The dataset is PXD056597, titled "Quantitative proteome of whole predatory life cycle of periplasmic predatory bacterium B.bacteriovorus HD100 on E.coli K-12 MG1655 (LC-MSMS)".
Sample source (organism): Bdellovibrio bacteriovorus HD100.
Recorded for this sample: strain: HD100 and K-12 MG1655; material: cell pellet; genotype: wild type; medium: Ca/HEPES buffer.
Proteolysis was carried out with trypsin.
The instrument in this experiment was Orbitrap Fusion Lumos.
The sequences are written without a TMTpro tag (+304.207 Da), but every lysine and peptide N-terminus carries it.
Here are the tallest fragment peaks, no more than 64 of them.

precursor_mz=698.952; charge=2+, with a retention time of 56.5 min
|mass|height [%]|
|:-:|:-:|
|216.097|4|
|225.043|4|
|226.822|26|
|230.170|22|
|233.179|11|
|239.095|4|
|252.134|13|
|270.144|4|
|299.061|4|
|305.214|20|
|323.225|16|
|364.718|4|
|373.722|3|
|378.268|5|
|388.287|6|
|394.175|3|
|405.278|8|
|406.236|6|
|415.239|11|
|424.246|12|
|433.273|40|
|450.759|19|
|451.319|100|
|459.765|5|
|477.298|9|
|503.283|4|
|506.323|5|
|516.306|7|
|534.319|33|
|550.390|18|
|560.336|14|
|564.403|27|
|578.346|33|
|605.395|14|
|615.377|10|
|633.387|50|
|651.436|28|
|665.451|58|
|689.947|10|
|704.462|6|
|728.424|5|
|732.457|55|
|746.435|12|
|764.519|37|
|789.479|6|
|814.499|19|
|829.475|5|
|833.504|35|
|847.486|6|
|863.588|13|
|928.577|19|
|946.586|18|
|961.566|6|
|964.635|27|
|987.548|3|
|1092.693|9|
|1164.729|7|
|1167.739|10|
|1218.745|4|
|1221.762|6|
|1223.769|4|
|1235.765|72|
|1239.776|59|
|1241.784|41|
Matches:
- QTVVTIK [very strong, 99%]
Mods: only the fixed ones | Formula: C51[13C]14H115N11[15N]4O17 | Matched intensity: 51% | Backbone bonds with an ion: 6 of 6 | Source protein: Translation initiation factor IF-3 (infC, Q6MMK9) | Species: Bdellovibrio bacteriovorus | Measured neutral mass: 1395.889 Da
Assignments:
451.319  y1 +K
564.403  y2 +I
665.451  y3 +T
764.519  y4 +V
863.588  y5 +V
964.635  y6 +T
433.273  b1 +Q
534.319  b2 +T
633.387  b3 +V
732.457  b4 +V
833.504  b5 +T
946.586  b6 +I
516.306  b2-H2O
615.377  b3-H2O
928.577  b6-H2O
405.278  a1
506.323  a2
605.395  a3
704.462  a4
689.947  parent-H2O++
305.214  intact tag
Probable co-eluting peptide: TATPATASQFYTVK [z=3] - b2 477.298, y2 550.390, b3 578.346, y3 651.436, b5 746.435, y4 814.499, b6 847.486, y5 961.566